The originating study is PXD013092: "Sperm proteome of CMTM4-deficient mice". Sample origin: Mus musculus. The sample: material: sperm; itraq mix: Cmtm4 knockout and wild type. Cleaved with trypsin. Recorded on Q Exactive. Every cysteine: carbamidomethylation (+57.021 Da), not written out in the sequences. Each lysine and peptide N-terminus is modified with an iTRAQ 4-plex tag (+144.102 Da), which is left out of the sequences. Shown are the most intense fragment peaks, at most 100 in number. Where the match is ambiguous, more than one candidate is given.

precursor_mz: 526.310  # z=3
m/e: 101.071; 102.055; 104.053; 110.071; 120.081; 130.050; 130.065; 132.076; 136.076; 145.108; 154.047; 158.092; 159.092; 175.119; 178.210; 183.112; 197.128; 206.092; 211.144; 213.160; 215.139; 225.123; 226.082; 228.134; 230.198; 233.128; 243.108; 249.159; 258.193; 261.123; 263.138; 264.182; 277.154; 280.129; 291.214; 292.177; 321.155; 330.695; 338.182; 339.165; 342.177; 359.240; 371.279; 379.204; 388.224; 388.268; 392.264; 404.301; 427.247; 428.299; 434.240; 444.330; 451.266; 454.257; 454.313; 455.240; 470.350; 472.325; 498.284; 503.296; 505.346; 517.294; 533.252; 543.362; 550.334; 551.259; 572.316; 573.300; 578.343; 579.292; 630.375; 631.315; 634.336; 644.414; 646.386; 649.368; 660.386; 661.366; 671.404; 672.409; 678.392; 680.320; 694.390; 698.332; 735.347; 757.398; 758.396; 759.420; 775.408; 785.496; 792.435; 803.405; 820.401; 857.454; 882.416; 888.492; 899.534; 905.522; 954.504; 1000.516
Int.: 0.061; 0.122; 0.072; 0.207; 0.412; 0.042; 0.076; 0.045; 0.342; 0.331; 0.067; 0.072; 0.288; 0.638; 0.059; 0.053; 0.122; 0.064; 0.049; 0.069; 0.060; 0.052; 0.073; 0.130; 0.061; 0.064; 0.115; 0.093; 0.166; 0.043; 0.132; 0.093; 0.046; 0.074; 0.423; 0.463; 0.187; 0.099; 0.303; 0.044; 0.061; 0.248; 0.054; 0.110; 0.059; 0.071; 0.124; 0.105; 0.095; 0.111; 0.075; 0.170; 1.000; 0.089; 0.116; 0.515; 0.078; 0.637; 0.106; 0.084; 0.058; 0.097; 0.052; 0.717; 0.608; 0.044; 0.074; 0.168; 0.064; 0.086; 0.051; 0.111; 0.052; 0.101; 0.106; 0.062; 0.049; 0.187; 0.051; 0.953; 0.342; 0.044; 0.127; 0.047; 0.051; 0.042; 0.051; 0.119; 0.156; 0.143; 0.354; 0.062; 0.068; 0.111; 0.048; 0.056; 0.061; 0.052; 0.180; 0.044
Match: LTLAELNQVLYR
Estimated probability: 0.99
Elemental formula: C69[13C]3H121N18[15N]O20 | Calculated mass: 1575.9106 Da | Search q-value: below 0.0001 | Protein match: Glycogen debranching enzyme (Agl, F8VPN4) | Position in protein: 899-910
Ion assignments:
- y3, 451.266
- b5, 672.409
- b4, 543.362
- y1, 175.119
- b3, 472.325
- y4, 550.334
- y6, 792.435
- imm. Y, 136.076
- y5, 678.392
- intact tag, 145.108
- y2, 338.182
- b2, 359.240
- y5-17, 661.366
- y2-17, 321.155
- a3, 444.330
- b1, 258.193
- y6-17, 775.408
- b6, 785.496
- internal LN, 228.134
- internal TL-18, 197.128
- imm. E, 102.055
- b3-18, 454.313
- internal NQ, 243.108
- a5, 644.414
- internal LY-28, 249.159
- y3-17, 434.240
- y1-17, 158.092
- internal VL, 213.160
- internal NQV, 342.177
- b7, 899.534
- a1, 230.198
- imm. Q, 101.071
- internal TL, 215.139
- y7-17, 888.492
- y7, 905.522
- internal LY, 277.154